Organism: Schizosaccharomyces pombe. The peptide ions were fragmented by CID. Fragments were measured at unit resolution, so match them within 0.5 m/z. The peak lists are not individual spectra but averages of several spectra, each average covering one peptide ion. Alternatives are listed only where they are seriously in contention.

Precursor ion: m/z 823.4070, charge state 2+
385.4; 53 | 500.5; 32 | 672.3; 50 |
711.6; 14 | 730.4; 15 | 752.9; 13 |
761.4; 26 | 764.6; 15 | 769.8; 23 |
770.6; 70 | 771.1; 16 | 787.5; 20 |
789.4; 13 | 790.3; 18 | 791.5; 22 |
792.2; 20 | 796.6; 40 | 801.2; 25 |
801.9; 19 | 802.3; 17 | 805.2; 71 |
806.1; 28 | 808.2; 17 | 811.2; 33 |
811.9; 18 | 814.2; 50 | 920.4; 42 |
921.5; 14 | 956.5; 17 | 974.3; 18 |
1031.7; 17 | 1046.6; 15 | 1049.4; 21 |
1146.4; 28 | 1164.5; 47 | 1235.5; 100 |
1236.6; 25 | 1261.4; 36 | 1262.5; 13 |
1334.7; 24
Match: TPLVADETFGDDPLR
Conf.: confident
PTMs: none
Formula: C72H112N18O26
Intensity explained: 49%
Cleavages seen: 8 of 14
From protein: tRNA nucleotidyltransferase cca1 (cca1, Q9UTQ0)
Residues whose order the peaks leave open: T1-L3, T8-F9, G10-D11, P13-R15
Ion assignments: {"y3": 385.4, "y4": 500.5, "y6": 672.3, "precursor-H2O^2+": 814.2, "y8": 920.4, "y8 iso1": 921.5, "b9-H2O": 956.5, "b9": 974.3, "y9": 1049.4, "b11": 1146.4, "y10": 1164.5, "y11": 1235.5, "y11 iso1": 1236.6, "b12": 1261.4, "b12 iso1": 1262.5, "y12": 1334.7}